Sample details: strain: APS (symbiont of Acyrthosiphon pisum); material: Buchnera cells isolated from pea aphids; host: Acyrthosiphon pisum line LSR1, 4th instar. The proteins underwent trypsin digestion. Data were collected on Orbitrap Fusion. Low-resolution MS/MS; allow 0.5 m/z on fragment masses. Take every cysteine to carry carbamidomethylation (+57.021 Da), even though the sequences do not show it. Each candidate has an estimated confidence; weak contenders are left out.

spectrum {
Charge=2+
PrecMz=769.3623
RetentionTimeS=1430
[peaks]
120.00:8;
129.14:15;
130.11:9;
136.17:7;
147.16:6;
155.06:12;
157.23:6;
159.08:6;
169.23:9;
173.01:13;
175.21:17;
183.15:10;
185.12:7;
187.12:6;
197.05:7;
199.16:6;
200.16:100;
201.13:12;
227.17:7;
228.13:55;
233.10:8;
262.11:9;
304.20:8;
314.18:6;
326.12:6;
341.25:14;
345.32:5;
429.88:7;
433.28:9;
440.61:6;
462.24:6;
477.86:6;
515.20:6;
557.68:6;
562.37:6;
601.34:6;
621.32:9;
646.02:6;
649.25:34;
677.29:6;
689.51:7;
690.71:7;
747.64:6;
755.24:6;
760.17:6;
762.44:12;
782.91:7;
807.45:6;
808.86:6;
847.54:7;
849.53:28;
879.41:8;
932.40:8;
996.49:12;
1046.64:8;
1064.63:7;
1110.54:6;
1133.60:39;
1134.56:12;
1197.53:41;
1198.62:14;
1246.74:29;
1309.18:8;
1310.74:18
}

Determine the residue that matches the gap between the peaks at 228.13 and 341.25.
The spacing of 113.12 matches leucine or isoleucine (L/I), whose residue mass is 113.08.

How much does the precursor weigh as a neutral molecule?
1536.710 Da; that is (m/z − 1.00728) times 2.

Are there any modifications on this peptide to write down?
Yes, it is modified: oxidation on M6.

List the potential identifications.
NIISNM[Oxidation]SISEEER (0.99)

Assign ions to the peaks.
175.21 is y1 | 304.20 is y2 | 433.28 is y3 | 562.37 is y4 | 649.25 is y5 | 762.44 is y6 | 849.53 is y7 | 996.49 is y8 | 1110.54 is y9 | 1197.53 is y10 | 1310.74 is y11 | 228.13 is b2 | 341.25 is b3 | 689.51 is b6 | 157.23 is y1-H2O | 200.16 is a2 | 1198.62 is y10 isotope

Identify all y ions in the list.
y1, y2, y3, y4, y5, y6, y7, y8, y9, y10 and y11.

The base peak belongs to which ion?
m/z 200.16, ion a2, the first 2 residues (NI), charge 1+, minus CO.

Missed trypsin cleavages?
No missed cleavages.